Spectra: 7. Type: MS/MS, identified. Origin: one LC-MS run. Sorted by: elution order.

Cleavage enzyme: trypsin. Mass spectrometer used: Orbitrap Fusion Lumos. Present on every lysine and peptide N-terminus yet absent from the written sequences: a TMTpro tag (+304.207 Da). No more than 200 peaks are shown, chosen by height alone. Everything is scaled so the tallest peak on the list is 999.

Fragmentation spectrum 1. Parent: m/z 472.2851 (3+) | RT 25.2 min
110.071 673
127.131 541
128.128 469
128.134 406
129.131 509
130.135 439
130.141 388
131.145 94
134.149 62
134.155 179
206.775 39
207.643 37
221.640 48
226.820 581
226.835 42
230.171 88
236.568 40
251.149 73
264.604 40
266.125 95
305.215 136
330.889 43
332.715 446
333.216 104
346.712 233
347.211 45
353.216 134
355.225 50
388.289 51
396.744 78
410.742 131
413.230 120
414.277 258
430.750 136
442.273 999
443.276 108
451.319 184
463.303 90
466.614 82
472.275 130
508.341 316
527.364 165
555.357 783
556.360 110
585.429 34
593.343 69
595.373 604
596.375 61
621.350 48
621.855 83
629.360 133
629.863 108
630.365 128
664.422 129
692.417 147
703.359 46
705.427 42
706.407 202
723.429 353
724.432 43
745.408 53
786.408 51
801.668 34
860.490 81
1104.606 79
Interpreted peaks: y1 +K 451.32, y2 +G 508.34, y3 +S 595.37, y4 +Q 723.43, y5 +H 860.49, y5^2 430.75, b1 +H 442.27, b1^2 221.64, b2 +L 555.36, b3 +H 692.42, b3^2 346.71, b4^2 +Q 410.74, y4-H2O 705.43, y4-NH3 706.41, y4-H2O^2 353.22, a1 414.28, a2 527.36, a3 664.42, p-NH3^3 466.61, LH internal 251.15, HQ internal 266.13, Imm-H 110.07, tag ion 305.22, reporter ion 127.13, reporter ion 128.13, reporter ion 128.13, reporter ion 129.13, reporter ion 130.14, reporter ion 130.14, reporter ion 131.15, reporter ion 134.15, reporter ion 134.16, b3^2 isotope 347.21, b1 isotope 443.28, b2 isotope 556.36, y3 isotope 596.38, y4 isotope 724.43
Possible identities:
#1 HLHQSGK, probability 0.99

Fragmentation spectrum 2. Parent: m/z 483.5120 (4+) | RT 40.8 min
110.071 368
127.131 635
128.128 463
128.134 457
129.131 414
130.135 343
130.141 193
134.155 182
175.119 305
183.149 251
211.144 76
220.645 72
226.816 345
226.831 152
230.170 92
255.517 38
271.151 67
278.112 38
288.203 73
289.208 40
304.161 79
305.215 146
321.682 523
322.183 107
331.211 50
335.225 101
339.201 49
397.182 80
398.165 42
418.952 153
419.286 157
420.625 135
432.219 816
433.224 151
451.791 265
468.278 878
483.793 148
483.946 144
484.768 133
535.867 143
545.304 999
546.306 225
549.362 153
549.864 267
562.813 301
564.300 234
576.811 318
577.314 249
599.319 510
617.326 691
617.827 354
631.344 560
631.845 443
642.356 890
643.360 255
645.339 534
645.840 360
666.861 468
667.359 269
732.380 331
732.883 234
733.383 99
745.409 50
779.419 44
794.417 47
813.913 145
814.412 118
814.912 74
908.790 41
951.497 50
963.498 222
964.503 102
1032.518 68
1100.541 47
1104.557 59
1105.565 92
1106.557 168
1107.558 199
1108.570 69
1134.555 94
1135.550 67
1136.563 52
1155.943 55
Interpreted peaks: y1 +R 175.12, y2 +E 304.16, y3 +Q 432.22, y4 +L 545.30, y5 +P 642.36, y5^2 321.68, y6 +H 779.42, y8 +PS 963.50, y11^2 +GGR 617.33, y12^2 +V 666.86, y13^2 +M 732.38, b1 +Y 468.28, b2 +M 599.32, b8^2 576.81, b9^2 +H 645.34, b5-H2O 794.42, b6-NH3 951.50, PL-CO internal 183.15, PL internal 211.14, GGR internal 271.15, PLQ internal 339.20, Imm-H 110.07, tag ion 305.22, reporter ion 127.13, reporter ion 128.13, reporter ion 128.13, reporter ion 129.13, reporter ion 130.14, reporter ion 130.14, reporter ion 134.16, y5^2 isotope 322.18, y3 isotope 433.22, y4 isotope 546.31, b8^2 isotope 577.31, y11^2 isotope 617.83, y5 isotope 643.36, b9^2 isotope 645.84, y12^2 isotope 667.36, y13^2 isotope 732.88, y13^2 2nd isotope 733.38, y8 isotope 964.50
Possible identities:
#1 YMVGGRPSHPLQER, probability 0.99

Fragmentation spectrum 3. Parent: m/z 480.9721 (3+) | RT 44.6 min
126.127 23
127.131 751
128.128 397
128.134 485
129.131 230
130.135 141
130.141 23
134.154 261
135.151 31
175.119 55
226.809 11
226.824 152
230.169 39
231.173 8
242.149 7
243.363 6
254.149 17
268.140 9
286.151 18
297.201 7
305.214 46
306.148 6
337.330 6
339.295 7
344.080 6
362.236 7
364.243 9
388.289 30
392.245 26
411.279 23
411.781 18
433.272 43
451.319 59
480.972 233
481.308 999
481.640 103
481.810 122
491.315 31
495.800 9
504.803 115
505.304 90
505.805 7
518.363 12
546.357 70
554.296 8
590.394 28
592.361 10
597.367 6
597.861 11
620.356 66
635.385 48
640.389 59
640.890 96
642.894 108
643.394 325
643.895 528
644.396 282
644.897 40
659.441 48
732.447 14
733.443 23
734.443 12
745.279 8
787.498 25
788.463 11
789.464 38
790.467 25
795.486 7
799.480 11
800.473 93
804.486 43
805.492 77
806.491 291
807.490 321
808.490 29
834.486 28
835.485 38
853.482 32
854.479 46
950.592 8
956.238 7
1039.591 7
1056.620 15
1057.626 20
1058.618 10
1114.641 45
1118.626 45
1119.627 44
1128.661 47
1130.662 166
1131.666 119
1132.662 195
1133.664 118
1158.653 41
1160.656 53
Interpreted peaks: y1 +K 451.32, y4^2 +LTR 411.28, y5 +E 950.59, b1 +S 392.25, b2 +V 491.32, b3 +E 620.36, b4 +L 733.44, b5 +T 834.49, b6^2 +R 495.80, y2-NH3 590.39, a3 592.36, a5 806.49, p^3 480.97, tag ion 305.21, reporter ion 126.13, reporter ion 127.13, reporter ion 128.13, reporter ion 128.13, reporter ion 129.13, reporter ion 130.14, reporter ion 130.14, reporter ion 134.15, reporter ion 135.15, y4^2 isotope 411.78, b4 isotope 734.44
Possible identities:
#1 SVELTRK, probability 0.90

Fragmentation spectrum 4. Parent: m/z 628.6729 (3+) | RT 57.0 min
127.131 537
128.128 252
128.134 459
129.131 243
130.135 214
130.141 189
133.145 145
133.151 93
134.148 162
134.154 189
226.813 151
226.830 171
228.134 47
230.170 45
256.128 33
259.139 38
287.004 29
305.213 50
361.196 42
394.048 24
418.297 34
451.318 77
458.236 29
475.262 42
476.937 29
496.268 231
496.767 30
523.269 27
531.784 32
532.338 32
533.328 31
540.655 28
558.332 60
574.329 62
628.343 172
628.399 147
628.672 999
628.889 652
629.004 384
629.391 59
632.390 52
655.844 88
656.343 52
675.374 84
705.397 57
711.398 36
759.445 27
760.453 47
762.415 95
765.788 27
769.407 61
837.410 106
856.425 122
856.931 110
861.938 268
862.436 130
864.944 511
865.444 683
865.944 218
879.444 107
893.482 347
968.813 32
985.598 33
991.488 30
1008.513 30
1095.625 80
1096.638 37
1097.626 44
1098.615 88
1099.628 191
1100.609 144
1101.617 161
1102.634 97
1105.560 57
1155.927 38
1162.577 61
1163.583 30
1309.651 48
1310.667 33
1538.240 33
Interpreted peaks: y4 475.26, y5 +V 574.33, y6 +T 675.37, y8 +AF 893.48, y9 +D 1008.51, y10 +P 1105.56, y11 +G 1162.58, y12 +F 1309.65, b6^2 496.27, b7^2 +A 531.78, b9^2 +FT 655.84, b11^2 +VQ 769.41, y2-NH3 259.14, y4-NH3 458.24, y9-NH3 991.49, b2-NH3 558.33, b3-NH3 705.40, b4-NH3 762.42, b7-NH3^2 523.27, p^3 628.67, RFG internal 361.20, tag ion 305.21, reporter ion 127.13, reporter ion 128.13, reporter ion 128.13, reporter ion 129.13, reporter ion 130.14, reporter ion 130.14, reporter ion 133.15, reporter ion 133.15, reporter ion 134.15, reporter ion 134.15, b6^2 isotope 496.77, p^3 isotope 629.00, b9^2 isotope 656.34, y11 isotope 1163.58
Possible identities:
#1 NRFGPDAFTVQATR, probability 0.99

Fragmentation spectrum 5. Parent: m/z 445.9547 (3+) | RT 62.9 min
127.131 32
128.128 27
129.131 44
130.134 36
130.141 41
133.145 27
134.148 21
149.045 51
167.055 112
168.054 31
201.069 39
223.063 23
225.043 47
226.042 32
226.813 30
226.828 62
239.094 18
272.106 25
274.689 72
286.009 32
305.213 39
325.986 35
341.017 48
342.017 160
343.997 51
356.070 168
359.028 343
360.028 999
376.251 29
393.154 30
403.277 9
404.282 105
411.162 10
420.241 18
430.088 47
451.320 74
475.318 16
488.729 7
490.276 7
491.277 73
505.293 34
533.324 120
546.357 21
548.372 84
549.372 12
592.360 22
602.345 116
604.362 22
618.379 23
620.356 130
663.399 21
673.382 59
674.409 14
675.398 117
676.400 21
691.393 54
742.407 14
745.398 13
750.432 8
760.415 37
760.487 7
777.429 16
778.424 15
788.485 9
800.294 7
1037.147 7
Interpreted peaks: y1 +K 451.32, y2 +P 548.37, y2^2 274.69, b1 +A 376.25, b2 +E 505.29, b3 +L 618.38, b4 +G 675.40, b5 +I 788.49, a5 760.49, tag ion 305.21, reporter ion 127.13, reporter ion 128.13, reporter ion 129.13, reporter ion 130.13, reporter ion 130.14, reporter ion 133.15, reporter ion 134.15, y2 isotope 549.37, b4 isotope 676.40
Possible identities:
#1 AELGIPK, probability 0.90

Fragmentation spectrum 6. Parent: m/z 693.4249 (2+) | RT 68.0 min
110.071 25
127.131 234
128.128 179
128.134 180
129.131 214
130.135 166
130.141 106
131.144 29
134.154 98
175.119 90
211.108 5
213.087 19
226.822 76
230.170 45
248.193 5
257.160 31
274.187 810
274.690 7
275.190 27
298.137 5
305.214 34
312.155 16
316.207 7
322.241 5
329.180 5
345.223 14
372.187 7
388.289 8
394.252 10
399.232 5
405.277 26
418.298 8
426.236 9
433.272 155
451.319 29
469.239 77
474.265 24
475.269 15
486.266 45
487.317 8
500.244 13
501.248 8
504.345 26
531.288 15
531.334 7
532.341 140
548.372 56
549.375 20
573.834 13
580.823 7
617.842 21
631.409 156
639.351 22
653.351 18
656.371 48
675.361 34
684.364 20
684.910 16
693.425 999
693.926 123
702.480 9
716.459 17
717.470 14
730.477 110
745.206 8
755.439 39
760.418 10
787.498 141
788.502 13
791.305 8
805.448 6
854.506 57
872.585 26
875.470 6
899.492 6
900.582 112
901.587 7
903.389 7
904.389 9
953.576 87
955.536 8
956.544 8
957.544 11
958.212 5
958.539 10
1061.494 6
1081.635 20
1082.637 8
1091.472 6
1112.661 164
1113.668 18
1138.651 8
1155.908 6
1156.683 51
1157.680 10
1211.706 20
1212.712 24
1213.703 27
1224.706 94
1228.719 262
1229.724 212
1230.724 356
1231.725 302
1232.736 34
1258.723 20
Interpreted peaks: y1 +R 175.12, y2 +V 274.19, y4 +PD 486.27, y6 +GL 656.37, y7 +V 755.44, y8 +V 854.51, y9 +V 953.58, b1 +Q 433.27, b2 +V 532.34, b3 +V 631.41, b4 +V 730.48, b5 +G 787.50, b6 +L 900.58, b8 +PD 1112.66, y2-NH3 257.16, y3-NH3 372.19, y4-NH3 469.24, y6-NH3 639.35, a1 405.28, a2 504.35, a4 702.48, a6 872.59, p-NH3^2 684.91, p^2 693.43, PD internal 213.09, PDV internal 312.16, tag ion 305.21, reporter ion 127.13, reporter ion 128.13, reporter ion 128.13, reporter ion 129.13, reporter ion 130.14, reporter ion 130.14, reporter ion 131.14, reporter ion 134.15, y2 isotope 275.19, p^2 isotope 693.93, b5 isotope 788.50, b6 isotope 901.59, b8 isotope 1113.67
Possible identities:
#1 QVVVGLPDVR, probability 0.99

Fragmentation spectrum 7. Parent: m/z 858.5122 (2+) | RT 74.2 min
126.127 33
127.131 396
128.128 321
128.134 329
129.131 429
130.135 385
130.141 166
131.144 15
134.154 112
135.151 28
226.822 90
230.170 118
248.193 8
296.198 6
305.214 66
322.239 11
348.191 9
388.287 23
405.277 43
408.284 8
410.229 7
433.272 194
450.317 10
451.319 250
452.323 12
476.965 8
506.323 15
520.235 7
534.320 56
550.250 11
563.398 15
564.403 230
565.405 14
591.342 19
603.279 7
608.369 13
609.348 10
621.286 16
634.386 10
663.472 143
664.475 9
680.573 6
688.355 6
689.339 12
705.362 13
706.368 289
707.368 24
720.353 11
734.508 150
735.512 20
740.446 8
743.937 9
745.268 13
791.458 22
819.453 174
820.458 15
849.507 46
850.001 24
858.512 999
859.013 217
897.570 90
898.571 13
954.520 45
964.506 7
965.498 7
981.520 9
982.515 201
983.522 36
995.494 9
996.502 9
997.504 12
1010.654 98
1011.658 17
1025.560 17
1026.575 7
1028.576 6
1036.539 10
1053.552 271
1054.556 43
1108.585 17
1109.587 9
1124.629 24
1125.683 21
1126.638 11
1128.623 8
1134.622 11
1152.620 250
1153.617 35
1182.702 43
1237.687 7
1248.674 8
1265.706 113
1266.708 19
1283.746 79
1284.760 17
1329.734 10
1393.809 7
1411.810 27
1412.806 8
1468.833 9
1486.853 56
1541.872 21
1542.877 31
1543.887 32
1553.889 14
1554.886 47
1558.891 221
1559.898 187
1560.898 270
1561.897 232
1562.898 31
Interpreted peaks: y1 +K 451.32, y2 +L 564.40, y3 +V 663.47, y4 +A 734.51, y5 +Y 897.57, y6 +L 1010.65, y7 +D 1125.68, y8 +G 1182.70, y9 +T 1283.75, b1 +Q 433.27, b2 +T 534.32, b3 +G 591.34, b4 +D 706.37, b5 +L 819.45, b6 +Y 982.52, b7 +A 1053.55, b8 +V 1152.62, b9 +L 1265.71, b4-H2O 688.36, b4-NH3 689.34, b6-H2O 964.51, b9-NH3 1248.67, a1 405.28, a2 506.32, a5 791.46, a6 954.52, a7 1025.56, a8 1124.63, p-H2O^2 849.51, p^2 858.51, LYA internal 348.19, tag ion 305.21, reporter ion 126.13, reporter ion 127.13, reporter ion 128.13, reporter ion 128.13, reporter ion 129.13, reporter ion 130.14, reporter ion 130.14, reporter ion 131.14, reporter ion 134.15, reporter ion 135.15, y1 isotope 452.32, y2 isotope 565.41, y3 isotope 664.48, b4 isotope 707.37, y4 isotope 735.51, b5 isotope 820.46, p-H2O^2 isotope 850.00, p^2 isotope 859.01, y5 isotope 898.57, b6 isotope 983.52, y6 isotope 1011.66, b7 isotope 1054.56, b8 isotope 1153.62, b9 isotope 1266.71, y9 isotope 1284.76
Possible identities:
#1 QTGDLYAVLK, probability 0.99